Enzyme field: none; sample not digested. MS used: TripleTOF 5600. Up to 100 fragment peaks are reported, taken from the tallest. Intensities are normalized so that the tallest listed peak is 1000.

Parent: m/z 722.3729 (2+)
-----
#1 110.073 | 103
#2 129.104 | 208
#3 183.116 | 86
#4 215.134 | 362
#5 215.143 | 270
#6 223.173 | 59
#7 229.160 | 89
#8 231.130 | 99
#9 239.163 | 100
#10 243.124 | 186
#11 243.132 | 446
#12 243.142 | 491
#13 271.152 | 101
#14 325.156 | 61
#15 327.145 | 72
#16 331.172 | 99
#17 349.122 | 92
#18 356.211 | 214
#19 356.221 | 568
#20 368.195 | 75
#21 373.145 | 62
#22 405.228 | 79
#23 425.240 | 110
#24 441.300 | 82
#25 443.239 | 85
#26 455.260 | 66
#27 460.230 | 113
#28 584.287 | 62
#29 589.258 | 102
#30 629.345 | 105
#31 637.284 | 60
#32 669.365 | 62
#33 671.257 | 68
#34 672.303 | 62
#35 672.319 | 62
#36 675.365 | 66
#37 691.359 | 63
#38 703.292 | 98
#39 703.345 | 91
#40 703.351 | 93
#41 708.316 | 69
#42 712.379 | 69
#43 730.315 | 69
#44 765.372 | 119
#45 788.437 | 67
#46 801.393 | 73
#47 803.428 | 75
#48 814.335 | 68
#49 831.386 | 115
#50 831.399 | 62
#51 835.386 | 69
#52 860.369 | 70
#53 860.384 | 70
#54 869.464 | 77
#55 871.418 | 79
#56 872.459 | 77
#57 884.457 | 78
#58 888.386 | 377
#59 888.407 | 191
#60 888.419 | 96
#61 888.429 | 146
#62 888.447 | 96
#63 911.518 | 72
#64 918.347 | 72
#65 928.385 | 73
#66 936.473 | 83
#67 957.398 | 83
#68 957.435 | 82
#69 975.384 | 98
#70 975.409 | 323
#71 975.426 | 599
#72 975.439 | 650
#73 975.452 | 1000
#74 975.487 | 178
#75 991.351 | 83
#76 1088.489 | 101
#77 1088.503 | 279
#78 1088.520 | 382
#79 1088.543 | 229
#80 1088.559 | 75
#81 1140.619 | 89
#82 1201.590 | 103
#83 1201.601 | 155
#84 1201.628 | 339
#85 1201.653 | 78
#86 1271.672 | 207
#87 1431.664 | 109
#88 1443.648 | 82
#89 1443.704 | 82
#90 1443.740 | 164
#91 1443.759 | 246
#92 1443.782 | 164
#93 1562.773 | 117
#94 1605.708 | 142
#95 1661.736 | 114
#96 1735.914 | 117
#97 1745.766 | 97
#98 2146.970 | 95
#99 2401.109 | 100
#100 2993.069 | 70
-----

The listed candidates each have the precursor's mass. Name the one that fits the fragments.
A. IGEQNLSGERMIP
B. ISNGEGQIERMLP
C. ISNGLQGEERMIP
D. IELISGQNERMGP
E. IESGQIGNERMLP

Which one? D, IELISGQNERMGP.

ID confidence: secure, 99%
Marked peaks: 215.143 a2; 243.132 b2; 356.221 b3; 460.230 y4; 589.258 y5; 703.345 y6; 814.335 y7-NH3; 831.386 y7; 888.407 y8; 957.435 y9-H2O; 975.426 y9; 1088.520 y10; 1140.619 b10; 1201.601 y11; 1271.672 b11; 1443.740 p